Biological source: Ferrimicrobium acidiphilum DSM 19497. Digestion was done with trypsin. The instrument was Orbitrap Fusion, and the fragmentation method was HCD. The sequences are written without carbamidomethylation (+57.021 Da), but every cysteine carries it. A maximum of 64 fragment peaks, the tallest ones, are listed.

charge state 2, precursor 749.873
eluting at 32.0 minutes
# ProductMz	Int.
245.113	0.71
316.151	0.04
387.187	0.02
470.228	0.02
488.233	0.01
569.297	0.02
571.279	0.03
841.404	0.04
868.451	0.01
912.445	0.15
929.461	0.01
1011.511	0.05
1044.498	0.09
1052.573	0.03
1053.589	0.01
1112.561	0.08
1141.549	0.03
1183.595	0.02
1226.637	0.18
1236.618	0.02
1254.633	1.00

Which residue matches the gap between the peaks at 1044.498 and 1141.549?
For a gap of 97.051, the match is proline (P), with residue mass 97.053.

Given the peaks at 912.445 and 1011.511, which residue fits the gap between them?
The gap is 99.066, which matches valine (V), residue mass 99.068.

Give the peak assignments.
  245.113 y2
  841.404 y7
  912.445 y8
  1011.511 y9
  1112.561 y10
  1183.595 y11
  316.151 b3
  387.187 b4
  488.233 b5
  929.461 b9
  1044.498 b10
  1141.549 b11
  571.279 b11++
  1254.633 b12
  470.228 b5-H2O
  569.297 b6-H2O
  1236.618 b12-H2O
  1226.637 a12

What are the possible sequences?
SDLATVADRDPIPE, probability 99%